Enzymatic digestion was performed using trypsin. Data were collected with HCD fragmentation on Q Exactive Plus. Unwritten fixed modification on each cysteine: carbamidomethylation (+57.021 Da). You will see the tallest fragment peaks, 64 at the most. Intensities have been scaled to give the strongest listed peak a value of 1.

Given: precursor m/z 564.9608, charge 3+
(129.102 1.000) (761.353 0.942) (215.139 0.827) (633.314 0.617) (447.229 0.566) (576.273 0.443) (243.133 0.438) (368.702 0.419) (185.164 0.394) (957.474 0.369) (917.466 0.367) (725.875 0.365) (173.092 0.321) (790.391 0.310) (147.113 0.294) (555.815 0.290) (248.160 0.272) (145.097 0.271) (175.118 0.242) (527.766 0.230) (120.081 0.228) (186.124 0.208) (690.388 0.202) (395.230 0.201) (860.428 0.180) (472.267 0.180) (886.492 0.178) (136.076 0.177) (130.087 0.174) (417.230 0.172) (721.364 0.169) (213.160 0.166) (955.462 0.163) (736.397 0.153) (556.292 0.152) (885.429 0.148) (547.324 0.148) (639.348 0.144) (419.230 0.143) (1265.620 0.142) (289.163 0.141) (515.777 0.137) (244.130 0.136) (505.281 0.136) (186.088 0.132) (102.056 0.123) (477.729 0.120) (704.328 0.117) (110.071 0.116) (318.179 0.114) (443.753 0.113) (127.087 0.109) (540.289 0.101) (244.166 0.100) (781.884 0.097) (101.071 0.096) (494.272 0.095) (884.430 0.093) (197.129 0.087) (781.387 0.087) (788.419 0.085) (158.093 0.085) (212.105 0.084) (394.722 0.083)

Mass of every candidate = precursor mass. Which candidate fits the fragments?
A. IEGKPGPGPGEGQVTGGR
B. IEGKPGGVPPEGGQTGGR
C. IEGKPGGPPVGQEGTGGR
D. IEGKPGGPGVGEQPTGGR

Candidate C, IEGKPGGPPVGQEGTGGR. Matching the b and y ions to the spectrum gives 12 for A, 11 for B, 18 for C and 13 for D.

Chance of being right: 99%
Annotated peaks:
| m/z | ion |
|---|---|
| 761.353 | y8 |
| 215.139 | a2 |
| 633.314 | y14++ |
| 447.229 | y5 |
| 576.273 | y6 |
| 243.133 | b2 |
| 368.702 | b8++ |
| 957.474 | y10 |
| 725.875 | y16++ |
| 790.391 | y17++ |
| 175.118 | y1 |
| 527.766 | y11++ |
| 186.124 | int. GK |
| 860.428 | y9 |
| 417.230 | b9++ |
| 736.397 | b8 |
| 639.348 | b7 |
| 1265.620 | y14 |
| 289.163 | y3 |
| 186.088 | int. GQ |
| 102.056 | imm. E |
| 704.328 | y7 |
| 781.884 | y17-NH3++ |
| 101.071 | imm. Q |
| 197.129 | int. PV |
| 781.387 | y17-H2O++ |
| 158.093 | y1-NH3 |
| 212.105 | int. PGG |